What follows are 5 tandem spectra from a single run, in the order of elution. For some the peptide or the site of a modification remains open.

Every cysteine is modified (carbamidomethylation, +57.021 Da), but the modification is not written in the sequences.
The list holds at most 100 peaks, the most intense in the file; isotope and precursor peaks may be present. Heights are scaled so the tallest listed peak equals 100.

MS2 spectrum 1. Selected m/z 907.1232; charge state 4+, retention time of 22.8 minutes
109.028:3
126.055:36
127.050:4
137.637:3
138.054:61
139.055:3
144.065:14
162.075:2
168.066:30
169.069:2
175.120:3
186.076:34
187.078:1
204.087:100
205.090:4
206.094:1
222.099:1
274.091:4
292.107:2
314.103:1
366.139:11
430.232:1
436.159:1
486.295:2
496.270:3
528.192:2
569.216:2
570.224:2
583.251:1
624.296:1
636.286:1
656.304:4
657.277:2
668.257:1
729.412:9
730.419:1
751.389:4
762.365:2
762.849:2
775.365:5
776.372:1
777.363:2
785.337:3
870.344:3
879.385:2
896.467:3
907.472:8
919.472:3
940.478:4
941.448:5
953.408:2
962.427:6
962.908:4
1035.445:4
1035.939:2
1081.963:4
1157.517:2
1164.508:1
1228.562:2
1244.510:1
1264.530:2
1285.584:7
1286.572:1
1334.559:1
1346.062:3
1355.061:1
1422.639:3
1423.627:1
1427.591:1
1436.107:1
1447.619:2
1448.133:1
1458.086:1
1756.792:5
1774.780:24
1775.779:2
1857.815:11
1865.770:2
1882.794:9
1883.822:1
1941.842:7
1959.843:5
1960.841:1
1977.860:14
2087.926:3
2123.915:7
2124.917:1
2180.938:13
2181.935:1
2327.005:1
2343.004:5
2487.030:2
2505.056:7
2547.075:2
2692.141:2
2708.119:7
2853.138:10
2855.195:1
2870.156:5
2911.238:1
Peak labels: 175.120 is y1; 496.270 is y4; 656.304 is y5; 785.337 is y6; 1157.517 is y9; 1228.562 is y10; 1285.584 is y11; 1422.639 is y12; 138.054 is oxonium HexNAc fragment; 144.065 is oxonium HexNAc fragment; 168.066 is oxonium HexNAc-2H2O; 186.076 is oxonium HexNAc-H2O; 204.087 is oxonium HexNAc; 366.139 is oxonium HexHexNAc; 528.192 is oxonium Hex2HexNAc; 1774.780 is Y0; 1977.860 is Y1; 2123.915 is Y1+Fuc; 2180.938 is Y2; 2343.004 is Y3; 2505.056 is Y4; 169.069 is oxonium HexNAc-2H2O 13C; 187.078 is oxonium HexNAc-H2O 13C; 205.090 is oxonium HexNAc 13C; 206.094 is oxonium HexNAc 13C2; 1775.779 is Y0 13C; 2124.917 is Y1+Fuc 13C; 2181.935 is Y2 13C
Proposed sequence: N[Glycan:HexNAc6Hex3Fuc1]HTHGACLVECPSHR - high, 90%
Species: Homo sapiens

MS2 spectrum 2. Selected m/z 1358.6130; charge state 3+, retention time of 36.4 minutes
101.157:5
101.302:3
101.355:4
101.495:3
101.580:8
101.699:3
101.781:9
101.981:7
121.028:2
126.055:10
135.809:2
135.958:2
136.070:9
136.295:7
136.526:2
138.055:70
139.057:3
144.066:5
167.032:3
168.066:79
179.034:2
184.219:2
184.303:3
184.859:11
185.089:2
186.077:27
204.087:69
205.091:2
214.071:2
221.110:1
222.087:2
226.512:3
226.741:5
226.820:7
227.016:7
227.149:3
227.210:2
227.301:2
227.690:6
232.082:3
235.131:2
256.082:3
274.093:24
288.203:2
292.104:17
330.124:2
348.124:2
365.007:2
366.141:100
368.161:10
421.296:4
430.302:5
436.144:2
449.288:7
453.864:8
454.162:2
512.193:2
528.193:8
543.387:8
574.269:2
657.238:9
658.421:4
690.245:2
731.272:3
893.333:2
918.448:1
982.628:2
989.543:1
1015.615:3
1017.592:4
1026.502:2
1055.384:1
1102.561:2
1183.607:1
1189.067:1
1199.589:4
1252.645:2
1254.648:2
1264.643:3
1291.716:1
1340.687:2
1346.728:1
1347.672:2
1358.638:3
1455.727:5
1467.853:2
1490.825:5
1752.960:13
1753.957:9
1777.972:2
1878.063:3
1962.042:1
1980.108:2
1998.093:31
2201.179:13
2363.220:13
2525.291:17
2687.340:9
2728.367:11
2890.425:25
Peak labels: 430.302 is y4; 543.387 is y5; 658.421 is y6; 1346.728 is y12; 449.288 is b4; 1252.645 is b11; 421.296 is a4; 138.055 is oxonium HexNAc fragment; 144.066 is oxonium HexNAc fragment; 168.066 is oxonium HexNAc-2H2O; 186.077 is oxonium HexNAc-H2O; 204.087 is oxonium HexNAc; 274.093 is oxonium NeuAc-H2O; 292.104 is oxonium NeuAc; 366.141 is oxonium HexHexNAc; 528.193 is oxonium Hex2HexNAc; 657.238 is oxonium HexHexNAcNeuAc; 1998.093 is Y1; 2201.179 is Y2; 2363.220 is Y3; 2525.291 is Y4; 2687.340 is Y5; 139.057 is oxonium HexNAc fragment 13C; 205.091 is oxonium HexNAc 13C
Proposed sequence: VVLHPNYSQVDIGLIK with an N-glycan of about 2279 Da, composition not settled - high, 90%

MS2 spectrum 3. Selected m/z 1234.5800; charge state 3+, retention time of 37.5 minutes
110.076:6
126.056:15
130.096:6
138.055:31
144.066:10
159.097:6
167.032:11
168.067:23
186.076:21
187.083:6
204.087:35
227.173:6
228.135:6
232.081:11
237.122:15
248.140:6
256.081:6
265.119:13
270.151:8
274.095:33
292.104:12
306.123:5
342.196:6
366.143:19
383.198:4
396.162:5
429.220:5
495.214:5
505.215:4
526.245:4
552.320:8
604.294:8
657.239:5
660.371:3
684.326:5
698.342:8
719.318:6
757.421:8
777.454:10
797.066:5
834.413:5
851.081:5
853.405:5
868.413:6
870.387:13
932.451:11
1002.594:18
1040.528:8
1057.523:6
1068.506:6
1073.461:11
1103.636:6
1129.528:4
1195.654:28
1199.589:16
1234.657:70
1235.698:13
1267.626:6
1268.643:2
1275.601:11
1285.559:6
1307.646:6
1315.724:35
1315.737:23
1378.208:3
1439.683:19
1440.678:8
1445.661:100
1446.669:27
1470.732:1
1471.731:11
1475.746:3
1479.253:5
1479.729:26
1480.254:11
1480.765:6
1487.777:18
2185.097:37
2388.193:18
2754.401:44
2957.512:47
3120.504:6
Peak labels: -
Proposed sequence: unassigned

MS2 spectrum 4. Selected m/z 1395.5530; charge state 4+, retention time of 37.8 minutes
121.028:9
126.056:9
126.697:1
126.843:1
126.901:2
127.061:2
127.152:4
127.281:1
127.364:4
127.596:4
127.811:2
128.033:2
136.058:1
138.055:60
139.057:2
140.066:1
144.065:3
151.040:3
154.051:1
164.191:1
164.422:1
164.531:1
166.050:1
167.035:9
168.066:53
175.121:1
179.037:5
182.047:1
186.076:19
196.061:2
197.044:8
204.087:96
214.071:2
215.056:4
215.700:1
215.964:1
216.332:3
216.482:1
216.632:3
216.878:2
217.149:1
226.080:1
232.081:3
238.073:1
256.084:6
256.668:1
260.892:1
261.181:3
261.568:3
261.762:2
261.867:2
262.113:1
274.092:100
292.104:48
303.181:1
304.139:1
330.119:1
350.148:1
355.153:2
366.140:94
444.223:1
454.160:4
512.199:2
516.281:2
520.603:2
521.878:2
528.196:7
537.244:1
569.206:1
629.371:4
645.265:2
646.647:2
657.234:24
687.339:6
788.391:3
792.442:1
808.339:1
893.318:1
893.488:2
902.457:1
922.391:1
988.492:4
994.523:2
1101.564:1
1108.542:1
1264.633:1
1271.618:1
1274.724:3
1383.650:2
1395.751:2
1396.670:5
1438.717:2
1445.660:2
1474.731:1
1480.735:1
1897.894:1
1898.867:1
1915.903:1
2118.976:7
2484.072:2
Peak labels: 175.121 is y1; 303.181 is y2; 516.281 is y4; 629.371 is y5; 792.442 is y6; 893.488 is y7; 994.523 is y8; 1271.618 is y10; 645.265 is b5; 808.339 is b6; 226.080 is b2-H2O; 138.055 is oxonium HexNAc fragment; 144.065 is oxonium HexNAc fragment; 168.066 is oxonium HexNAc-2H2O; 186.076 is oxonium HexNAc-H2O; 204.087 is oxonium HexNAc; 274.092 is oxonium NeuAc-H2O; 292.104 is oxonium NeuAc; 366.140 is oxonium HexHexNAc; 512.199 is oxonium HexHexNAcFuc; 528.196 is oxonium Hex2HexNAc; 657.234 is oxonium HexHexNAcNeuAc; 1915.903 is Y0; 2118.976 is Y1; 2484.072 is Y3; 139.057 is oxonium HexNAc fragment 13C
Proposed sequence: QDQCIYN[Glycan:HexNAc6Hex7Fuc1NeuAc4]TTYLNVQR - high, 90%
Species: Homo sapiens

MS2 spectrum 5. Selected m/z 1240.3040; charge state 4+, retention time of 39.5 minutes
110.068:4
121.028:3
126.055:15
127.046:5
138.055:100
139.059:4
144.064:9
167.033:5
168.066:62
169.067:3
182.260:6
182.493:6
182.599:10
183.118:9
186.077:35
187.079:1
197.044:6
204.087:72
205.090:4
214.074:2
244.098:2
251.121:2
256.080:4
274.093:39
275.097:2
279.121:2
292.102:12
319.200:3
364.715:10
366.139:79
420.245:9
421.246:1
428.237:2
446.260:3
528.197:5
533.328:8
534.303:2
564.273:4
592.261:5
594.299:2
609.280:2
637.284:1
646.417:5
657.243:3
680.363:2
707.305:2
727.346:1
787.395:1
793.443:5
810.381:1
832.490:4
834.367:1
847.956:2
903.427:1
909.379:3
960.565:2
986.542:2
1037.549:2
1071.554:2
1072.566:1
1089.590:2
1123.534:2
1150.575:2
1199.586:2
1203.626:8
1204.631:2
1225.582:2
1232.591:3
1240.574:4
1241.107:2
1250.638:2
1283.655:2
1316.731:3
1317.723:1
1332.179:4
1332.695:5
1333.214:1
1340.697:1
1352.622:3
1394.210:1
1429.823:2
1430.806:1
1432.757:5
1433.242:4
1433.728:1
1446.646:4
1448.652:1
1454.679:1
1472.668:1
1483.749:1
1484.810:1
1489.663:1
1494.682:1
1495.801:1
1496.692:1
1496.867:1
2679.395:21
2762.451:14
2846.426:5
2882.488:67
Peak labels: 319.200 is y3; 420.245 is y4; 533.328 is y5; 646.417 is y6; 832.490 is y7; 960.565 is y8; 1089.590 is y9; 1203.626 is y10; 1316.731 is y11; 1429.823 is y12; 592.261 is b5; 903.427 is b8-NH3; 1232.591 is b12-H2O; 787.395 is b15-NH3++; 564.273 is a5; 138.055 is oxonium HexNAc fragment; 144.064 is oxonium HexNAc fragment; 168.066 is oxonium HexNAc-2H2O; 186.077 is oxonium HexNAc-H2O; 204.087 is oxonium HexNAc; 274.093 is oxonium NeuAc-H2O; 292.102 is oxonium NeuAc; 366.139 is oxonium HexHexNAc; 528.197 is oxonium Hex2HexNAc; 657.243 is oxonium HexHexNAcNeuAc; 2679.395 is Y0; 2882.488 is Y1; 139.059 is oxonium HexNAc fragment 13C; 169.067 is oxonium HexNAc-2H2O 13C; 187.079 is oxonium HexNAc-H2O 13C; 205.090 is oxonium HexNAc 13C; 275.097 is oxonium NeuAc-H2O 13C; 421.246 is y4 13C; 1204.631 is y10 13C; 1317.723 is y11 13C
Proposed sequence: MVSHHN[Glycan:HexNAc5Hex6NeuAc1]LTTGATLINEQWLLTTAK - high, 90%

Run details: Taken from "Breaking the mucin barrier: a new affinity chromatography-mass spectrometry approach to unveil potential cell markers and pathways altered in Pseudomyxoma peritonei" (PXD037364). Species in the dataset: Homo sapiens and Trypanosoma cruzi cruzi. The proteins underwent trypsin digestion. Source instrument: TripleTOF 6600.